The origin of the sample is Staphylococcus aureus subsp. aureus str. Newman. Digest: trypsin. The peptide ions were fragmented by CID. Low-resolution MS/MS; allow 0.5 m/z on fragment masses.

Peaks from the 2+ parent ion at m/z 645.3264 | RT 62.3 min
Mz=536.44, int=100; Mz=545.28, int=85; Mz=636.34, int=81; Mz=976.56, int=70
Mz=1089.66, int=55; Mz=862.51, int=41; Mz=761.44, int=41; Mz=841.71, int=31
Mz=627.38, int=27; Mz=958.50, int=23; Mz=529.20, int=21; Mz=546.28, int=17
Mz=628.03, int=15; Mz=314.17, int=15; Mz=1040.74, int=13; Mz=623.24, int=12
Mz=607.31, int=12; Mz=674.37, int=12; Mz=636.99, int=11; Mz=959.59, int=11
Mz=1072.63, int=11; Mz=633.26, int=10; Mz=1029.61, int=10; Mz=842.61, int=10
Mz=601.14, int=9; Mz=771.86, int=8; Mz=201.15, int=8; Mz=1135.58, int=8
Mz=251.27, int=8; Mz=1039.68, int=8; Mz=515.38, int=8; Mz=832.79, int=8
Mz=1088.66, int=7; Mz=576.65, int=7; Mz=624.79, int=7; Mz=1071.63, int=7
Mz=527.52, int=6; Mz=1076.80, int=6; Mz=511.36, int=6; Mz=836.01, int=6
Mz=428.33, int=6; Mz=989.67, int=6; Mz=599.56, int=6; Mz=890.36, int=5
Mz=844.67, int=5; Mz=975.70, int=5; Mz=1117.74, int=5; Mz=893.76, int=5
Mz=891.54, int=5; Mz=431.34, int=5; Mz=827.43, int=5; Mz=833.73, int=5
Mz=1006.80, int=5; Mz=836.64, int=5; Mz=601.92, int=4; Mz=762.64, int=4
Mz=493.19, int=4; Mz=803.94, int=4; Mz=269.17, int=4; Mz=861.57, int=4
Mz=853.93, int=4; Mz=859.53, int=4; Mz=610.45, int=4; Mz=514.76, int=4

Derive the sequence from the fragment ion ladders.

At charge 2+, a precursor m/z of 645.3264 gives a neutral mass of 1288.638 Da.

y series (read from the C-terminus; start 19.018, water plus a proton):
y 431.34: +412.32 = a gap, left open
y 546.28: +114.94 = D
y 674.37: +128.09 = K/Q
y 761.44: +87.07 = S
y 862.51: +101.07 = T
y 976.56: +114.05 = N
y 1089.66: +113.10 = L/I
Beyond the last y ion, up to the whole peptide (MH+): 199.99 = a gap that may be A + E, or L/I + S, or T + V (this step gives no order)

In the b series, reading runs from the N-terminus and begins at a proton (1.007):
b2 201.15: +200.14 = a gap that may be A + E, or L/I + S, or T + V (this step gives no order)
b3 314.17: +113.02 = L/I
b4 428.33: +114.16 = N
b 859.53: +431.20 = a gap, left open
b 1135.58: +276.05 = a gap that may be E + F, or E + M(+15.99), or L/I + Y (this step gives no order)
Going from the last b ion to the whole peptide (MH+ minus water): 136.05 = a gap, left open

Putting the steps together: [200.14]LNTS(K/Q)D[276.05][136.05]. This is not a full sequence. I and L are not distinguished.

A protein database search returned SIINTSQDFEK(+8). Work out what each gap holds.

- SI: calculated 200.116, observed 200.14
- FE: calculated 276.111, observed 276.05
- K(+8): calculated 136.109, observed 136.05
Calculated mass 1288.639 Da; observed 1288.638 Da.

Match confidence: 99%
Matched peaks: 201.15 b2, 314.17 b3, 428.33 b4, 431.34 y3, 511.36 b5-H2O, 536.44 y9-H2O^2, 545.28 y9^2, 546.28 y4, 636.34 precursor-H2O^2, 674.37 y5, 761.44 y6, 859.53 b8, 862.51 y7, 958.50 y8-H2O, 959.59 y8-H2O M+1, 976.56 y8, 1071.63 y9-H2O, 1072.63 y9-NH3, 1089.66 y9, 1135.58 b10